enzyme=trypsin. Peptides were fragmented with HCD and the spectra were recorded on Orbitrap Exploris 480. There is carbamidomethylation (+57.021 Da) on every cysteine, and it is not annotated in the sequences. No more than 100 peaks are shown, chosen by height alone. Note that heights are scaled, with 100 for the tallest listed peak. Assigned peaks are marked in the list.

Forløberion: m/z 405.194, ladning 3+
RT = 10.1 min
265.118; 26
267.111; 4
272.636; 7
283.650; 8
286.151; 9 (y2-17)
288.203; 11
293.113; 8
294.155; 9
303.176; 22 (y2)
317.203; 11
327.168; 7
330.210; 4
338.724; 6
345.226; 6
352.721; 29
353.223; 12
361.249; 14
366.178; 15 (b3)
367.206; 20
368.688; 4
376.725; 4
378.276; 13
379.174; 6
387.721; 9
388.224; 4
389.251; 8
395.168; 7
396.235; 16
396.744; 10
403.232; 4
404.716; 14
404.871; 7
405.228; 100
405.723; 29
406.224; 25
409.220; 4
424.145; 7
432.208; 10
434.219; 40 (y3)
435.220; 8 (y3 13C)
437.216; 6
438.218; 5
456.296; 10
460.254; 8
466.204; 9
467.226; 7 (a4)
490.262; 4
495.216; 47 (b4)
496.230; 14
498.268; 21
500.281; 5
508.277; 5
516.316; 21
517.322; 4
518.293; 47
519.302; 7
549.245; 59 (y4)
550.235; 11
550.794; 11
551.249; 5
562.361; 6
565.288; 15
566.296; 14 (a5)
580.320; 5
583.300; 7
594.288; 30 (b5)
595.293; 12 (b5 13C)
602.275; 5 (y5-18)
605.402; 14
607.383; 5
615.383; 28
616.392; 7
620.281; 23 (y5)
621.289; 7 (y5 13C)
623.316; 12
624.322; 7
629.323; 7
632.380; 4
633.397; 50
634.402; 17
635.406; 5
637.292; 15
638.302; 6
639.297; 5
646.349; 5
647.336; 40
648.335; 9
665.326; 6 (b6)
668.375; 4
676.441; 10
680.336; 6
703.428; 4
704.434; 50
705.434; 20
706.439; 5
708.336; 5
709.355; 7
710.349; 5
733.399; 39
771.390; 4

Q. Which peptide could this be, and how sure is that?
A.
* VHEEVADMQR	0.99

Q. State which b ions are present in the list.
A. b3, b4, b5 and b6.

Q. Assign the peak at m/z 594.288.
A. What appears at m/z 594.288 is b5, namely the first 5 residues (VHEEV), charge 1+.

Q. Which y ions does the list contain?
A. y2, y3, y4 and y5.

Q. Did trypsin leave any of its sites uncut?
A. None were missed.